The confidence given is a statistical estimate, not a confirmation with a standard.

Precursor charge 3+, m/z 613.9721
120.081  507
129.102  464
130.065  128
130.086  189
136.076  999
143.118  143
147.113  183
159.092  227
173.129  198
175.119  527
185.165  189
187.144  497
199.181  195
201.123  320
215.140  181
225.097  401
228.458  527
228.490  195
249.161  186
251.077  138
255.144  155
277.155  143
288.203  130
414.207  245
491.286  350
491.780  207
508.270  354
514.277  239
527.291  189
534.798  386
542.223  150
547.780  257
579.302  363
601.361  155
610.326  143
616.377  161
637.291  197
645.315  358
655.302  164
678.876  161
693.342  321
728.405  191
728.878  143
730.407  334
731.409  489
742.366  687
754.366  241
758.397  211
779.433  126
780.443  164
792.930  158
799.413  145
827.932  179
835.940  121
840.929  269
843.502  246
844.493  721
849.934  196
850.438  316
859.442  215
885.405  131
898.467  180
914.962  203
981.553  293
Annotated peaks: y1 +R 175.119; y3 +WF 508.270; y4 +A 579.302; y5 +Y 742.366; y7 +GV 898.467; b5 542.223; b6 +L 655.302; b7 +V 754.366; b6-H2O 637.291; F immonium 120.081; Y immonium 136.076; W immonium 159.092
Call: SDTHTLVTSGVYAWFR [0.99]
PTMs: none; Error: -0.4 ppm; Taxon: Homo sapiens; Precursor neutral mass: 1838.894 Da; Order not fixed by the main ion series: S1-T5, T8-S9, G10-V11, W14-F15
Apparently also in the isolation window: RAGELTEDEVERVITIMQNPR, 4+, precursor 614.82. Ions: b4 414.207; b5 527.291; y5 645.315; y6 758.397; y7 859.442

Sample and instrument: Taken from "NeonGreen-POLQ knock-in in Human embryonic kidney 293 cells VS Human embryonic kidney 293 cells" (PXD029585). The biological source of the sample is Homo sapiens. Conditions of this sample: strain: HEK-293T; material: nuclear extract; extract: mNeonGreen-Trap immunoprecipitation. Peptides were produced with trypsin as the protease. Spectra were recorded on Orbitrap Exploris 480 using HCD fragmentation.